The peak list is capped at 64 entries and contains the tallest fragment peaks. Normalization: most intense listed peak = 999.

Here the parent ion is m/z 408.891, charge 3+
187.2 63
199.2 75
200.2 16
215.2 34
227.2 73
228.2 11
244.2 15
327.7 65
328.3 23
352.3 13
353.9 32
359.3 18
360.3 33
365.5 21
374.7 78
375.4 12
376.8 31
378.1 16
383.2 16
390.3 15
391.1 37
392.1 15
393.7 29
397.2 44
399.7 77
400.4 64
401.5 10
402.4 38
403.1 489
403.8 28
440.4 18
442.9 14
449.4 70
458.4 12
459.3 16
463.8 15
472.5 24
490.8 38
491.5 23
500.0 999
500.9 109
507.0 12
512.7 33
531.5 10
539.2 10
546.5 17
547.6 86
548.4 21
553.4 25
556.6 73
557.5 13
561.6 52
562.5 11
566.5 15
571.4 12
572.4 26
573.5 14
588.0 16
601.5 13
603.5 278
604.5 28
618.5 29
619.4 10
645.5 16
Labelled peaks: y4 402.4, y9 2+ 449.4, y10 2+ 500.0, y11 2+ 556.6, b2 227.2, b3 328.3, y11-H2O 2+ 547.6, parent-H2O 3+ 403.1
Suggested sequence: LLTAASEHPSAK
Assignment confidence: 0.95
Elemental formula: C53H89N15O18
Theoretical neutral mass: 1223.6510 Da
Bond coverage: 4 of 11
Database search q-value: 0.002
Source protein: glutathione transferase (SELMODRAFT_165383, D8QU96)
Residues: 191-202
Protein's organism: Selaginella moellendorffii
Measured neutral mass: 1223.651 Da

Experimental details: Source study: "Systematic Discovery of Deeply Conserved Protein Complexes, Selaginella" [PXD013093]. Sample origin: Selaginella moellendorffii. Recorded for this sample: run type: fraction series; material: green tissue; extract: native protein extract, size exclusion chromatography; fraction: SEC fraction 26. The proteins were cleaved with trypsin. Instrument of acquisition: Orbitrap Fusion Lumos. Fragments were measured at unit resolution, so match them within 0.5 m/z.